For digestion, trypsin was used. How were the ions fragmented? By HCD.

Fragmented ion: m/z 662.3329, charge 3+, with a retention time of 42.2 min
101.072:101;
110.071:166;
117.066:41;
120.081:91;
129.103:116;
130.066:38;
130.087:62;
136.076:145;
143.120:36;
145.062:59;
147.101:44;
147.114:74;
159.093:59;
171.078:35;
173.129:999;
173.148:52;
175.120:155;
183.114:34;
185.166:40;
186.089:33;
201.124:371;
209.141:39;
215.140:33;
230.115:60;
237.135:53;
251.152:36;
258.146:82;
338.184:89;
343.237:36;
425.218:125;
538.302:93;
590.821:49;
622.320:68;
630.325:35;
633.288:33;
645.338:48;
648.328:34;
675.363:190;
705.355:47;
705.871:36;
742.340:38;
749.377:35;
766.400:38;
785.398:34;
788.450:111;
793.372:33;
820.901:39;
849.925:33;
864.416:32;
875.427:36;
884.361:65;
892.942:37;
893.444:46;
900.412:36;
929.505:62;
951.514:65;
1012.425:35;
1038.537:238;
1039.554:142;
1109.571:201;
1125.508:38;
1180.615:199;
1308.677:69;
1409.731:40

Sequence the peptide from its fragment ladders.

Since the precursor at m/z 662.3329 has charge 3+, its neutral mass is 1983.977 Da.

For the y series, read from the C-terminus and start from water plus a proton (19.018):
y1 175.120: +156.102 = R
y2 338.184: +163.064 = Y
y3 425.218: +87.034 = S
y4 538.302: +113.084 = L/I
y5 675.363: +137.061 = H
y6 788.450: +113.087 = L/I
y7 951.514: +163.064 = Y
y8 1038.537: +87.023 = S
y9 1109.571: +71.034 = A
y10 1180.615: +71.044 = A
y11 1308.677: +128.062 = Q
y12 1409.731: +101.054 = T
From: last y ion; to: whole peptide (MH+); difference: 575.25 = an unread stretch

b series, reading in from the N-terminus, initial value a proton (1.007):
b2 201.124: +200.117 = maybe L/I + S, or T + V; order not shown
b3 258.146: +57.022 = G

Between the cleavages of b 258.146 and y 1409.731, by the precursor mass: 318.11 = an unread stretch

The steps fix {200.117}G{318.11}TQAASYLHLSYR, where a mass stands for residues that they leave open. L is written for L/I.

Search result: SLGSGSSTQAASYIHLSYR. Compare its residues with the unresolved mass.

The gap of 200.117 is SL, calculated 200.116.
The gap of 318.11 is SGSS, calculated 318.118.
The peptide's calculated mass is 1983.965 Da.

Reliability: very strong
Interpreted peaks: 101.072 imm. Q | 110.071 imm. H | 117.066 internal-GS-28 | 136.076 imm. Y | 145.062 internal-GS | 173.129 a(2) | 175.120 y(1) | 183.114 b(2)-18 | 201.124 b(2) | 230.115 internal-TQ | 251.152 internal-IH | 258.146 b(3) | 338.184 y(2) | 425.218 y(3) | 538.302 y(4) | 675.363 y(5) | 705.355 y(12)^2+ | 788.450 y(6) | 820.901 y(15)^2+ | 864.416 y(16)^2+ | 892.942 y(17)^2+ | 893.444 y(17)^2+ 13C | 951.514 y(7) | 1038.537 y(8) | 1109.571 y(9) | 1180.615 y(10) | 1308.677 y(11) | 1409.731 y(12)